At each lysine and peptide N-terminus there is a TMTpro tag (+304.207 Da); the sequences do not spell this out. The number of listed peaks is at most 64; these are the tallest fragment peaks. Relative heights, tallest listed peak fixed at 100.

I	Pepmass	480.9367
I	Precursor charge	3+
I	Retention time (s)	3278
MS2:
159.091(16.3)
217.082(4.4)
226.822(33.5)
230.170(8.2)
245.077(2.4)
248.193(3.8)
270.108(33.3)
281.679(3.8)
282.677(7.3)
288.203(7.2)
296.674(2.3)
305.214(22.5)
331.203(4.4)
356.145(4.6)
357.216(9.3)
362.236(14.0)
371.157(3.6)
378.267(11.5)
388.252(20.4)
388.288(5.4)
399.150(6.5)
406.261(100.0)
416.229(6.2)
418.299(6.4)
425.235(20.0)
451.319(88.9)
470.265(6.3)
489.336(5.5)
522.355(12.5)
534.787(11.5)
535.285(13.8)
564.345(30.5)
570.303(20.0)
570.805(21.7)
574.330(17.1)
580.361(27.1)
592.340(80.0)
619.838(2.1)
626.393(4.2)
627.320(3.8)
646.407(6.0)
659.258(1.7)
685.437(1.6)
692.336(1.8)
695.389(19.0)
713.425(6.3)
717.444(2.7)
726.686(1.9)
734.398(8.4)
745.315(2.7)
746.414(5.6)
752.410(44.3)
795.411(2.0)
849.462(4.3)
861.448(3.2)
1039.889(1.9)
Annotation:
159.091	imm. W
217.082	int DE-CO
245.077	int DE
270.108	int PGD
281.679	y2-H2O++
305.214	whole tag
378.267	a1
399.150	int PGDE
406.261	b1
416.229	y5-H2O++
425.235	y5++
451.319	y1
564.345	a2
574.330	b2-H2O
580.361	y2
592.340	b2
695.389	y3
734.398	y4-H2O
746.414	b4
752.410	y4
849.462	y5
861.448	b5
Rank 1: TWPGDEK
Probability correct: 0.99
Calculated monoisotopic mass: 1439.7906 Da
Precursor error: -1.6 ppm
Bond coverage: 6 of 6
Stretches of unproven order: none
Probably mixed in: ILDAPHSDLR, charge 3, m/z 480.94; its peaks: y2 288.203, y5 627.320, b3 646.407, b4 717.444, y7 795.411

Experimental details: Peptides were produced with trypsin as the protease. Analysis was carried out on Orbitrap Fusion Lumos.